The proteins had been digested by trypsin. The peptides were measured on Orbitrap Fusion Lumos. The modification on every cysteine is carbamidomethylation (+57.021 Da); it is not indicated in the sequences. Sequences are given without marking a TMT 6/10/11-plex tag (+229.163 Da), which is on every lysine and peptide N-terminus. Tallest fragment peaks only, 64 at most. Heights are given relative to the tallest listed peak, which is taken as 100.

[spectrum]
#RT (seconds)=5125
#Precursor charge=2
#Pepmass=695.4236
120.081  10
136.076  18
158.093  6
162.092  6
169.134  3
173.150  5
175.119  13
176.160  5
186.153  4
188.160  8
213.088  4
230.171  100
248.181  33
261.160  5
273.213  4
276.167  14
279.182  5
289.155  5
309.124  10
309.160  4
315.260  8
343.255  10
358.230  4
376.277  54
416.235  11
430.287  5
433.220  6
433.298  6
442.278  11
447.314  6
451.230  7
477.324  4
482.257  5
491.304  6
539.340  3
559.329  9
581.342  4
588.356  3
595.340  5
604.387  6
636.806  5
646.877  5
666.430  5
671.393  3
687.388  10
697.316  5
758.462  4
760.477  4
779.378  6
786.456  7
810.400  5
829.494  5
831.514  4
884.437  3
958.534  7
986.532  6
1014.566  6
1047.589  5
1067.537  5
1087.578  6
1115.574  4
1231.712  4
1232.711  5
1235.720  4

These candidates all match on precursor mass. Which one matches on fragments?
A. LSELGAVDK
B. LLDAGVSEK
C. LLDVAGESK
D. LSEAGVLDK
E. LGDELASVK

Chosen: D (LSEAGVLDK).

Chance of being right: 99%
Peak labels: 376.277 is y1 +K; 491.304 is y2 +D; 604.387 is y3 +L; 760.477 is y5 +GV; 831.514 is y6 +A; 1047.589 is y8 +SE; 343.255 is b1 +L; 430.287 is b2 +S; 559.329 is b3 +E; 687.388 is b5 +AG; 786.456 is b6 +V; 1014.566 is b8 +LD; 315.260 is a1; 758.462 is a6; 230.171 is cleaved tag